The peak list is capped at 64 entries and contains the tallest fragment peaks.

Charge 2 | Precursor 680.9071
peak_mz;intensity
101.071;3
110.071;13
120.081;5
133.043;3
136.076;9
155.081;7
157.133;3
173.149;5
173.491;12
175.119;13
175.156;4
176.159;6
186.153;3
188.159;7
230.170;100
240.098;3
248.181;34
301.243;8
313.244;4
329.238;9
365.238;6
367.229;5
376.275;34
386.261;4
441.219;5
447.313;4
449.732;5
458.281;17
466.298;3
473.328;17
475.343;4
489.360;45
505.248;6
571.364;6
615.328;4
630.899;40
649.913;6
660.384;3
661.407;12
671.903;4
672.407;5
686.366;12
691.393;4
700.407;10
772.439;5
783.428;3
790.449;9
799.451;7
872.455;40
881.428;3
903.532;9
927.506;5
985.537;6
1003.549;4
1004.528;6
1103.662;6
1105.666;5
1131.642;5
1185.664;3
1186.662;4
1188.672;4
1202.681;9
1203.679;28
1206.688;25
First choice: [TMT6plex]-K[Succinyl]LEGDLK[TMT6plex]
Confidence in the match: very low
Alternative assignments: [TMT6plex]-K[Succinyl]LEGDIK[TMT6plex] (very low); [TMT6plex]-K[Succinyl]IEGDLK[TMT6plex] (very low)
Leucine and isoleucine cannot be told apart here.
Measured neutral mass: 1359.800 Da
Fragment matches (first sequence):
| m/z | ion |
|---|---|
| 230.170 | tag ion |
| 376.275 | y1 |
| 458.281 | b1 |
| 489.360 | y2 |
| 571.364 | b2 |
| 661.407 | y4 |
| 671.903 | precursor-18(2+) |
| 672.407 | precursor-18(2+) iso1 |
| 700.407 | b3 |
| 772.439 | y5-18 |
| 790.449 | y5 |
| 872.455 | b5 |
| 903.532 | y6 |
| 985.537 | b6 |

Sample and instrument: The analysed material came from Sus scrofa domesticus. Conditions of this sample: strain: Large White; material: myocardial tissue. Digest: trypsin. Instrument: Orbitrap Fusion; fragmentation: HCD.